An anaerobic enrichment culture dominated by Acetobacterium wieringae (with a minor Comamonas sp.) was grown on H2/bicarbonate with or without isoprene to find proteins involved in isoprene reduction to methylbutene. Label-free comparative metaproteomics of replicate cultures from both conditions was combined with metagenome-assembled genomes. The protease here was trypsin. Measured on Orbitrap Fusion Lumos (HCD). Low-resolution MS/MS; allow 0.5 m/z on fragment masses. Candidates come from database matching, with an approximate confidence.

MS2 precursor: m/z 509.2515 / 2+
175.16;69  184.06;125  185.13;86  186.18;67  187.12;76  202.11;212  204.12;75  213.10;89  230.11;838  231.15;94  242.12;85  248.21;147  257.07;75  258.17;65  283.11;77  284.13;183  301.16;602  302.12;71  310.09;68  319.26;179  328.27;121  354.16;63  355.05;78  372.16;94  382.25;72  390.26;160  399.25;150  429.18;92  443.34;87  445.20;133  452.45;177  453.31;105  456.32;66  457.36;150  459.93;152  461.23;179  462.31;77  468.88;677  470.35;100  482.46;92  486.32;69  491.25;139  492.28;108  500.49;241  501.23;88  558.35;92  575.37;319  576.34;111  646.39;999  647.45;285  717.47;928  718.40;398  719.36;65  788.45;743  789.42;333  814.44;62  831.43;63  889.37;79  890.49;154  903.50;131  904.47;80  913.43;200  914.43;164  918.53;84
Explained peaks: {"248.21": "y2", "319.26": "y3", "390.26": "y4", "461.23": "y5", "575.37": "y6", "646.39": "y7", "717.47": "y8", "788.45": "y9", "903.50": "y10", "452.45": "y10^2+", "230.11": "b2", "301.16": "b3", "372.16": "b4", "558.35": "y6-NH3", "213.10": "b2-NH3", "283.11": "b3-H2O", "284.13": "b3-NH3", "354.16": "b4-H2O", "355.05": "b4-NH3", "202.11": "a2", "500.49": "precursor-H2O^2+", "576.34": "y6 iso1", "647.45": "y7 iso1", "718.40": "y8 iso1", "789.42": "y9 iso1", "904.47": "y10 iso1"}
Proposed peptide: NDAAANAAATK
P(correct): 99%
Mods: none | Formula: C40H68N14O17 | Theoretical neutral mass: 1016.4887 Da | Bond coverage: 9 of 10 | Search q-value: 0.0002 | Precursor neutral mass: 1016.488 Da | Stretches of unproven order: T10-K11